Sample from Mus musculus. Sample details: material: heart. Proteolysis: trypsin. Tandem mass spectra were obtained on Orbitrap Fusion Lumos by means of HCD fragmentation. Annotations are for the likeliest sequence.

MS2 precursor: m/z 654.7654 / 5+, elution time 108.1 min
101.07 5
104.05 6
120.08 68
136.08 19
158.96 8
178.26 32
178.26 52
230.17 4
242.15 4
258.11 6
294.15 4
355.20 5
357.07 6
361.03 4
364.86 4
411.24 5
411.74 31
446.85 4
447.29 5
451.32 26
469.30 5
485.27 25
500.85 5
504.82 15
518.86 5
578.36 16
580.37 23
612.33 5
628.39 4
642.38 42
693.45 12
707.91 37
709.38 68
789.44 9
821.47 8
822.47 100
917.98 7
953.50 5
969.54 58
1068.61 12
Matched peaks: 451.32 = y1+, 580.37 = y2+, 693.45 = y3+, 469.30 = b3++, 504.82 = b4++, 578.36 = b5++, 642.38 = b6++, 707.91 = b7++, 789.44 = b8++, 917.98 = b10++, 953.50 = b11++, 101.07 = Imm-Q, 104.05 = Imm-M, 120.08 = Imm-F, 136.08 = Imm-Y
ID: [+304.2071]-K[+304.2071]AEAFQMYQEAAQLDMLLEK[+304.2071]
Match probability: 90%
Elemental formula: C128[13C]21H240N28[15N]6O42S2
Theoretical neutral mass: 3268.7657 Da
Precursor mass error: +7.6 ppm
Bond coverage: 11 of 19
From protein: Flotillin-1 (Flot1, O08917)
Organism: Mus musculus
Measured neutral mass: 3268.791 Da